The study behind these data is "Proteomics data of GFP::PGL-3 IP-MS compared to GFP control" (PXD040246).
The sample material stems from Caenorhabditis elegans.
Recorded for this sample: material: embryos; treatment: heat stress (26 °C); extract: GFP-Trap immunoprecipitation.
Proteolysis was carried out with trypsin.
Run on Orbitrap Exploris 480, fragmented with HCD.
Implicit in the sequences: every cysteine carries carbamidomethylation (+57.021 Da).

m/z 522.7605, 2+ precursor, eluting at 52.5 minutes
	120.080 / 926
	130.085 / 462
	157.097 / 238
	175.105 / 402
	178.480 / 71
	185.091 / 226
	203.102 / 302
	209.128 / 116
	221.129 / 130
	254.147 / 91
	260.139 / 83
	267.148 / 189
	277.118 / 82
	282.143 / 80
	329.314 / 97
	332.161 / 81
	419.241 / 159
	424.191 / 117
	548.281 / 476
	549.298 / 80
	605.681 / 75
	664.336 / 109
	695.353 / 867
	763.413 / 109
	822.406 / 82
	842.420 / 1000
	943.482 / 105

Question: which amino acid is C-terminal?
Arginine (R).

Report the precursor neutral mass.
Multiplying (m/z − 1.00728) by 2 gives a neutral mass of 1043.506 Da.

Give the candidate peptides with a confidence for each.
TTFFEMLR
Match probability: 0.99
Runners-up: none found

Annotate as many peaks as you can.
[(419.241, "y3"), (548.281, "y4"), (695.353, "y5"), (842.420, "y6"), (203.102, "b2"), (185.091, "b2-H2O"), (332.161, "b3-H2O"), (175.105, "a2"), (277.118, "int FE"), (120.080, "imm(F)")]

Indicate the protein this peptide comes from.
Double-stranded RNA-specific adenosine deaminase adr-2 (adr-2, Q22618), residues 121 to 128.

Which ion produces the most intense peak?
m/z 842.420 is identified as y6, representing the last 6 residues (FFEMLR), charge 1+.

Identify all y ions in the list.
y3, y4, y5 and y6.

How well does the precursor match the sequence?
The theoretical value, m/z 522.7628, yields a relative error of -4.4 ppm.